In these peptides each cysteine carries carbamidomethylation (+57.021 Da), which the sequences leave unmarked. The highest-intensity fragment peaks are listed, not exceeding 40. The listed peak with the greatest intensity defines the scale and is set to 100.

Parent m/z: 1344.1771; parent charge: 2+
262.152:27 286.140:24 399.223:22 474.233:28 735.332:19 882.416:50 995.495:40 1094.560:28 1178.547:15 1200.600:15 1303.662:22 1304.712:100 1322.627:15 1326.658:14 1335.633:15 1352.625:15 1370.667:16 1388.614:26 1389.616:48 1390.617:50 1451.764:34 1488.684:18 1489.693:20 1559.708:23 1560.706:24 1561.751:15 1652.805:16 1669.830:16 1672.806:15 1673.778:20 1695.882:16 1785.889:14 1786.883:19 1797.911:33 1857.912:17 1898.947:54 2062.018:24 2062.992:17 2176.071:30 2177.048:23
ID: AVDLLNYTQW(+31.99)FPIVIFFNPDSR - 0.90
Formula: C128H183N29O35
Theoretical neutral mass: 2686.3431 Da
Measured neutral mass: 2686.340 Da
Order taken from the database: A1-D3, P12-I13, F17-N18, P19-D20, S21-R22
Annotation: {"y11": 1304.712, "y15": 1898.947, "y7": 882.416, "y8": 995.495, "y12": 1451.764, "y14": 1797.911, "y17": 2176.071, "y9": 1094.560, "y4": 474.233, "y2": 262.152, "b3": 286.140, "y16": 2062.018, "b4": 399.223, "y6": 735.332, "y13": 1669.830, "y13-NH3": 1652.805}

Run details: The sample was obtained from Homo sapiens. Protease: trypsin. The instrument in this experiment was Q Exactive HF; ions were fragmented by HCD.